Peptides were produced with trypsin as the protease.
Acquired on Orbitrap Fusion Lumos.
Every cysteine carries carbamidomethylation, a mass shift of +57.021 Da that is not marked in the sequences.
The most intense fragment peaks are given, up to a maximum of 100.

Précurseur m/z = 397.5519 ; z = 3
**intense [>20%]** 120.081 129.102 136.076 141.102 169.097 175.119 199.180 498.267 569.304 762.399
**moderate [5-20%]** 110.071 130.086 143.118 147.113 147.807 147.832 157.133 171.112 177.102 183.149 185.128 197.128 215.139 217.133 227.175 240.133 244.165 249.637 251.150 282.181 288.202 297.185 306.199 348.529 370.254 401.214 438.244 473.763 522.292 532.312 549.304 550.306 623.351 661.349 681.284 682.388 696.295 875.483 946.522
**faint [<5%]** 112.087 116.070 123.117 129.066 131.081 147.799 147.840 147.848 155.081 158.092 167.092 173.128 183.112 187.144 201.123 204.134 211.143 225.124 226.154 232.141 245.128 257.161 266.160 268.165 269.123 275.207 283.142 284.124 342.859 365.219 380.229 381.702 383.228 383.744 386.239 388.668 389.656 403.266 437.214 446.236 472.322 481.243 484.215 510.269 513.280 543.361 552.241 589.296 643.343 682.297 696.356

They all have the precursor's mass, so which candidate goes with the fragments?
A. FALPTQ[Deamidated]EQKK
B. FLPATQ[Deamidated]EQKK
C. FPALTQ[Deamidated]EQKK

C
How many b and y ions match? 8 for A, 8 for B and 13 for C.

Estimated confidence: secure, 99%
Marked peaks:
m/z 120.081: F immonium
m/z 129.102: y1-H2O
m/z 130.086: y1-NH3
m/z 147.113: y1
m/z 217.133: a2
m/z 245.128: b2
m/z 275.207: y2
m/z 282.181: PAL internal
m/z 348.529: y9+++
m/z 381.702: y6++
m/z 383.228: PALT internal
m/z 386.239: y3-NH3
m/z 403.266: y3
m/z 438.244: y7++
m/z 473.763: y8++
m/z 513.280: y9-H2O++
m/z 522.292: y9++
m/z 532.312: y4
m/z 643.343: y5-H2O
m/z 661.349: y5
m/z 762.399: y6
m/z 875.483: y7
m/z 946.522: y8